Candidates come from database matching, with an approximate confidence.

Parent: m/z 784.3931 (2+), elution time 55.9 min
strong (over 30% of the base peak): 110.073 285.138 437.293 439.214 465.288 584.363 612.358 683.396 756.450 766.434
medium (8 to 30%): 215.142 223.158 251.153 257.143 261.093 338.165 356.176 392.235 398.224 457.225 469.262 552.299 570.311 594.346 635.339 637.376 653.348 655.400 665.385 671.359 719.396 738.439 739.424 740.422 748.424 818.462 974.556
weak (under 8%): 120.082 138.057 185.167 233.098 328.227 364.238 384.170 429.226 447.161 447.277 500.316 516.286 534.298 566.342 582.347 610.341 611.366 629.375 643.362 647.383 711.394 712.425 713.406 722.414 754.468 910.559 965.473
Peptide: MEADFGVVGLAVM(ox)GR (prob. 90%)
Modified residues: oxidation on M13; Chemical formula: C67H110N18O21S2; Calculated monoisotopic mass: 1566.7534 Da; Explained intensity: 8%; Bonds covered: 5 of 14; Observed mass: 1566.772 Da; Order not shown by the fragments: M1-E2, A3-D4, G6-V7, G9-R15
Fragment ions: 120.08 is immonium F, 233.10 is a(2), 261.09 is b(2), 447.16 is b(4), 655.40 is y(7)-CH4SO, 719.40 is y(7), 754.47 is y(8)-CH4SO, 818.46 is y(8), 910.56 is y(10)-CH4SO, 974.56 is y(10)

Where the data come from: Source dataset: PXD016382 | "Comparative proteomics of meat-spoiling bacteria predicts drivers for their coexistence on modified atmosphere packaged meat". Conditions of this sample: material: bacterial cells; medium: meat simulation medium; time: exponential growth phase. Digestion was done with trypsin. Spectra were recorded on Q Exactive HF-X using HCD fragmentation.